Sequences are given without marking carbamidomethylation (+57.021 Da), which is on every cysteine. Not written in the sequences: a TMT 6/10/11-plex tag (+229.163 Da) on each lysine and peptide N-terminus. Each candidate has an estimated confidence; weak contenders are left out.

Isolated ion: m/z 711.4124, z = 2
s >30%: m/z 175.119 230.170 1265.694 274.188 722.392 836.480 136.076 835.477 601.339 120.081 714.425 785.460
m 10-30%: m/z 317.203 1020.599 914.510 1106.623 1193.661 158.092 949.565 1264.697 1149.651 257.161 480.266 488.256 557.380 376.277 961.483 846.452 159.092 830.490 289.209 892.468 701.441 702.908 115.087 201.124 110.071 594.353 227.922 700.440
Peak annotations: {"y1": 175.119, "y2": 274.188, "y6": 700.440, "b1": 317.203, "b2": 480.266, "b4": 722.392, "b5": 835.477, "y1-NH3": 158.092, "y2-NH3": 257.161, "a1": 289.209, "immonium Y": 136.076, "intact tag": 230.170, "b5 isotope": 836.480}
Plausible peptides: {"SYLEILAEVR": "99%"}
PTMs: only the fixed ones | Chemical formula: C62[13C]4H109N14[15N]O19 | Theoretical neutral mass: 1420.8129 Da | Intensity explained: 49% | Bonds covered: 6 of 9 | Protein: U11/U12 small nuclear ribonucleoprotein 48 kDa protein (SNRNP48, Q6IEG0) | Residues the ladder does not order: L3-E4, L6-E8

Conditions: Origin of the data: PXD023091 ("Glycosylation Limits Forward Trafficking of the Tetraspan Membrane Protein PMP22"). The sample was taken from Homo sapiens. Experimental condition: strain: HEK293; material: cell lysate; treatment: anti-myc co-immunoprecipitation (PMP22 bait); extract: anti-myc immunoprecipitate; method: TMT 6-plex, MudPIT LC-MS/MS. The protease here was trypsin. For these spectra the fragmentation method was HCD.